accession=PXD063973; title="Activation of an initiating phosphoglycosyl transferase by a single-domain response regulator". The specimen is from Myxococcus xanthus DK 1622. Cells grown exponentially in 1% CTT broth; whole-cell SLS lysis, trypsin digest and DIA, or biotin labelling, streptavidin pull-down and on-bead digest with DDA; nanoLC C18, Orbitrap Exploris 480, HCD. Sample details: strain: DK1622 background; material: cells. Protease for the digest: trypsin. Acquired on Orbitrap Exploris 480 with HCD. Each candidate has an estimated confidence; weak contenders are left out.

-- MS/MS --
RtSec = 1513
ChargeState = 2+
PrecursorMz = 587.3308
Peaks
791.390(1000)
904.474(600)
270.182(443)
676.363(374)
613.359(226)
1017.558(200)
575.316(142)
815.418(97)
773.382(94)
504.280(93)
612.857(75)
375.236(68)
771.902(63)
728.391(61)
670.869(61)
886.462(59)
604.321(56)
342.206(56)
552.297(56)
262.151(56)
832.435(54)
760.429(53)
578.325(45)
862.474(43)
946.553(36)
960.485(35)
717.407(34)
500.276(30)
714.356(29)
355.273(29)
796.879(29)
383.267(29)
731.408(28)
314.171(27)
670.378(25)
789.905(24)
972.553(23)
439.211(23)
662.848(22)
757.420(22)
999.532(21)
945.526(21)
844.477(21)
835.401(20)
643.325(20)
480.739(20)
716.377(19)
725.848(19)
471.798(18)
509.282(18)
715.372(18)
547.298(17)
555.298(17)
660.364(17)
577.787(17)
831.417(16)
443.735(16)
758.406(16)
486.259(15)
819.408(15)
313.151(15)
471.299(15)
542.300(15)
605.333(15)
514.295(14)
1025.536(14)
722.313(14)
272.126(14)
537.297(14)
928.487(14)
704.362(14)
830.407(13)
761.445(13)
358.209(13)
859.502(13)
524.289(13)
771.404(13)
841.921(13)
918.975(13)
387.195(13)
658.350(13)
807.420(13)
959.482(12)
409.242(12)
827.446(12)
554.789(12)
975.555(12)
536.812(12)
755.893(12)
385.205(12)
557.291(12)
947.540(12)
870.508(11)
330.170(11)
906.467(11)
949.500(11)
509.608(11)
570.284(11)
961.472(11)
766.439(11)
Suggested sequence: GVLLDTAELSR
ID confidence: 0.90
Calculated mass: 1172.6401 Da
Cleavages seen: 9 of 10
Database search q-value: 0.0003
Protein's organism: Myxococcus xanthus
Measured neutral mass: 1172.647 Da
Order not shown by the fragments: G1-V2
Fragment annotation: 262.151 is y2 | 270.182 is b3 | 314.171 is int(AEL) | 330.170 is y6-NH3^2 | 342.206 is int(LLD) | 355.273 is a4 | 358.209 is y3-NH3 | 375.236 is y3 | 383.267 is b4 | 387.195 is y7-H2O^2 | 443.735 is y8-H2O^2 | 500.276 is y9-H2O^2 | 504.280 is y4 | 509.282 is y9^2 | 575.316 is y5 | 578.325 is precursor-H2O^2 | 658.350 is y6-H2O | 670.378 is b7 | 676.363 is y6 | 773.382 is y7-H2O | 791.390 is y7 | 886.462 is y8-H2O | 904.474 is y8 | 999.532 is b10 | 1017.558 is y9
Probable co-eluting peptide: GGNLDLGPFQR, charge 2, m/z 587.30; its peaks: 547.298 is y4 | 604.321 is y5 | 717.407 is y6 | 832.435 is y7